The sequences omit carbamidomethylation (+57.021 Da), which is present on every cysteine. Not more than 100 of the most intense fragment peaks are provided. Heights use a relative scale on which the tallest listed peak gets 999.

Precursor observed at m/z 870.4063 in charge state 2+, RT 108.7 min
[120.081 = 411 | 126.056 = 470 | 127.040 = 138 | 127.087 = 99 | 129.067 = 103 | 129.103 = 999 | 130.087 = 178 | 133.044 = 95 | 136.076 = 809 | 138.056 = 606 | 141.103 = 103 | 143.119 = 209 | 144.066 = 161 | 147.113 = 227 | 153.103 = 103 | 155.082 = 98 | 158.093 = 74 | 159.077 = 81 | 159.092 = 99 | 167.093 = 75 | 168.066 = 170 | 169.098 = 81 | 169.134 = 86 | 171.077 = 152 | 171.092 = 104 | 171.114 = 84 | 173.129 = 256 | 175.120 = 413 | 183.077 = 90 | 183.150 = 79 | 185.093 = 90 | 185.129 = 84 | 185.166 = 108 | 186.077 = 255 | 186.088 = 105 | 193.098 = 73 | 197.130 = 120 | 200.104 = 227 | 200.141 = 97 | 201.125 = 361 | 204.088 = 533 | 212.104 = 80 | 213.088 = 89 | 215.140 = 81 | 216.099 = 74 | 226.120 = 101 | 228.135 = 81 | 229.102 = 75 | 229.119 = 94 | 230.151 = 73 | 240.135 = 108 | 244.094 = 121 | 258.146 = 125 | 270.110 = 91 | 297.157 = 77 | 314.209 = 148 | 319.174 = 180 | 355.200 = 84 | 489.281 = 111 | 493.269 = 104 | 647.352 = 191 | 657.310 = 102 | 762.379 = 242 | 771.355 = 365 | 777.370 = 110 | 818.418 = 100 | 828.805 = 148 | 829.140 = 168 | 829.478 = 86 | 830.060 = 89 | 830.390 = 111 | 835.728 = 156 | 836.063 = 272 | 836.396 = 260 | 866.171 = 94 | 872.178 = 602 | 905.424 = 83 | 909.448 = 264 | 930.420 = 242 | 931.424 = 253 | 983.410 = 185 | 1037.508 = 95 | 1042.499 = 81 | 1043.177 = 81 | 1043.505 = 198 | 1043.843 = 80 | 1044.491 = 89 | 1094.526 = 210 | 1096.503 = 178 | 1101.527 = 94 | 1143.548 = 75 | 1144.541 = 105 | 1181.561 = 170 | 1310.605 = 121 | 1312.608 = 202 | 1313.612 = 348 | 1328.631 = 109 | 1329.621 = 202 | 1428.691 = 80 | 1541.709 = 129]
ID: AQPMPDGLPEDIDEGR (90%)
Mods: none
Chemical formula: C72H114N20O28S
Monoisotopic mass: 1738.7832 Da
Mass error: +8.5 ppm
Bond coverage: 6 of 15
Precursor neutral mass: 1738.798 Da
Order not shown by the fragments: A1-Q2, P5-G7, P9-G15
Fragment ions:
ion	m/z
y1	175.120
y8 13C	931.424
y8	930.420
b2	200.104
y12	1312.608
y9	1043.505
b2-NH3	183.077
b3	297.157
y1-NH3	158.093

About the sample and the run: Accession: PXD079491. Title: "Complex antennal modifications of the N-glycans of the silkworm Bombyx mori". Biological source: Bombyx mori. Sample details: extract: HILIC glycopeptide enrichment, trypsin in-solution digest. The proteins had been digested by trypsin. The instrument was Q Exactive HF, and the fragmentation method was HCD.